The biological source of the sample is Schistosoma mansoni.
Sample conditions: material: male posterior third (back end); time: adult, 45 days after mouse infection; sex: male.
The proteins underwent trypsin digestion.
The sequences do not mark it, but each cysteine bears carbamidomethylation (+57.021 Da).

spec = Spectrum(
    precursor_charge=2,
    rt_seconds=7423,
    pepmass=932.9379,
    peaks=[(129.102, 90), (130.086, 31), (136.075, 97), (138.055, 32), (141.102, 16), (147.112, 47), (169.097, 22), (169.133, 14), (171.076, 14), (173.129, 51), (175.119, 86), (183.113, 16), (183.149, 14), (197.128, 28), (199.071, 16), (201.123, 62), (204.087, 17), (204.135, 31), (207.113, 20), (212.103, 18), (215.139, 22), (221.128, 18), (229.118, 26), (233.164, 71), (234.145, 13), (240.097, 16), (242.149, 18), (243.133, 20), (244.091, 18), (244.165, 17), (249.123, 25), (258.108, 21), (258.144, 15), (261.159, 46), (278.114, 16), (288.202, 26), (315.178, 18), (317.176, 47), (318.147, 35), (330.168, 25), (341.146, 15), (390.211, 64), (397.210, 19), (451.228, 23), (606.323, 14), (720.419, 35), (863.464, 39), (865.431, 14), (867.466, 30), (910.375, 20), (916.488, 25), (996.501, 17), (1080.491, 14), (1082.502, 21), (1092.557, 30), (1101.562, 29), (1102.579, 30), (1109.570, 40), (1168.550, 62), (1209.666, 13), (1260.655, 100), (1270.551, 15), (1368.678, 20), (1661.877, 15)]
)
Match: IFSTFTSSDSSESVWGK
Confidence: 0.90
Other candidates: -
PTMs: none
Chemical formula: C83H121N19O30
Error: +4.6 ppm
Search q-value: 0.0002
From protein: Actin-related protein 2/3 complex subunit (A0A5K4F1Q8)
Protein positions: 173-189
Species: Schistosoma mansoni
Assigned peaks: y1-H2O+ at 129.102, a2+ at 233.164, y3+ at 390.211, y1+ at 147.112, b2+ at 261.159, y1-NH3+ at 130.086, y2+ at 204.135